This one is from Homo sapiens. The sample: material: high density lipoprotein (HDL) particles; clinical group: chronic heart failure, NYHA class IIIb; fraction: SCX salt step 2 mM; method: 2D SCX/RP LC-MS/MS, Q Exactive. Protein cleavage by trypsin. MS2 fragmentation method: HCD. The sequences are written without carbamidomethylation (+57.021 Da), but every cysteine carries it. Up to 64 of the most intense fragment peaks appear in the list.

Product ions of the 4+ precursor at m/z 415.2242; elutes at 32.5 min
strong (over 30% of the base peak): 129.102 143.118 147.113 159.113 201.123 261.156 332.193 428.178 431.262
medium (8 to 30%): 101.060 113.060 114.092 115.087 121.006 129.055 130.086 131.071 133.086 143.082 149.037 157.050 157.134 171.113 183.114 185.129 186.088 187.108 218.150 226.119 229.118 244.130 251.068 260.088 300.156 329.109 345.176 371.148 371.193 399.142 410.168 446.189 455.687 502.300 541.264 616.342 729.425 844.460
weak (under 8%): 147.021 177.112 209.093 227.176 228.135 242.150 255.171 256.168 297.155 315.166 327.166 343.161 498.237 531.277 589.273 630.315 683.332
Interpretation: SVSDGIAALDLNAVANK
Chance of being right: 0.99
Modifications: none
Formula: C70H120N20O26
Explained intensity: 70%
Bonds covered: 11 of 16
Species: Homo sapiens
Measured neutral mass: 1656.868 Da
Marked peaks:
m/z 115.087: internal AA-CO
m/z 129.102: y1-H2O
m/z 130.086: y1-NH3
m/z 143.082: internal AA
m/z 143.118: internal GI-CO
m/z 147.113: y1
m/z 157.134: internal IA-CO
m/z 159.113: a2
m/z 171.113: internal GI
m/z 185.129: internal IA
m/z 186.088: internal NA
m/z 187.108: b2
m/z 201.123: internal LD-CO
m/z 228.135: internal LN
m/z 229.118: internal LD
m/z 242.150: internal GIA
m/z 244.130: y2-NH3
m/z 256.168: internal IAA
m/z 260.088: internal SDG
m/z 261.156: y2
m/z 300.156: internal ALD
m/z 315.166: y3-NH3
m/z 332.193: y3
m/z 343.161: internal DLN
m/z 371.193: internal AALD
m/z 428.178: b5-H2O
m/z 431.262: y4
m/z 446.189: b5
m/z 502.300: y5
m/z 541.264: b6-H2O
m/z 616.342: y6
m/z 630.315: b7
m/z 683.332: b8-H2O
m/z 729.425: y7
m/z 844.460: y8